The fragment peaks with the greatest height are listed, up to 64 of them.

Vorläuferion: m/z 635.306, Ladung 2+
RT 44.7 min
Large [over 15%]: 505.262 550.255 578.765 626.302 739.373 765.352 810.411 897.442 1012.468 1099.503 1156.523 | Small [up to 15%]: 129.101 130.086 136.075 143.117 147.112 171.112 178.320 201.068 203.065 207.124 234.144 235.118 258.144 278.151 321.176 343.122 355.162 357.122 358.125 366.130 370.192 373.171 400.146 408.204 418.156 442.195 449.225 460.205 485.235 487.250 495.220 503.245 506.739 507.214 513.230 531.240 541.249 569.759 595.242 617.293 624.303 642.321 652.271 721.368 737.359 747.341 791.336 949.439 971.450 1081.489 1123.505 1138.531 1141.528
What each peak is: 147.112 is y1, 234.144 is y2, 321.176 is y3, 505.262 is y5, 642.321 is y6, 739.373 is y7, 370.192 is y7^2+, 810.411 is y8, 897.442 is y9, 449.225 is y9^2+, 1012.468 is y10, 506.739 is y10^2+, 1099.503 is y11, 550.255 is y11^2+, 1156.523 is y12, 578.765 is y12^2+, 171.112 is b2, 258.144 is b3, 373.171 is b4, 460.205 is b5, 531.240 is b6, 765.352 is b8, 949.439 is b10, 1123.505 is b12, 129.101 is y1-H2O, 130.086 is y1-NH3, 487.250 is y5-H2O, 721.368 is y7-H2O, 1081.489 is y11-H2O, 541.249 is y11-H2O^2+, 569.759 is y12-H2O^2+, 355.162 is b4-H2O, 442.195 is b5-H2O, 513.230 is b6-H2O, 747.341 is b8-H2O, 143.117 is a2, 503.245 is a6, 737.359 is a8, 626.302 is p-H2O^2+, 203.065 is int SD, 207.124 is int PH-CO, 235.118 is int PH
Ranked matches:
  LGSDSAPHPSSSK | 0.99
Molecular formula: C52H84N16O21
Matched intensity: 86%
Bond coverage: 11 of 12
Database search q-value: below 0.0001

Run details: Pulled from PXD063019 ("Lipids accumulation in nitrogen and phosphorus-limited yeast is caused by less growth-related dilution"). Organisms in this study: Yarrowia lipolytica and Rhodotorula toruloides. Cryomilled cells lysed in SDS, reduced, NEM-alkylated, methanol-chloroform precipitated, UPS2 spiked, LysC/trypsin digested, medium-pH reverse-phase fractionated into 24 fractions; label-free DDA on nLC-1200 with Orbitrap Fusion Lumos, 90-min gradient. Sample conditions: strain: IFO0880; material: cells; method: label-free data-dependent acquisition, Orbitrap Fusion Lumos. Proteolysis: trypsin. Ions fragmented via HCD.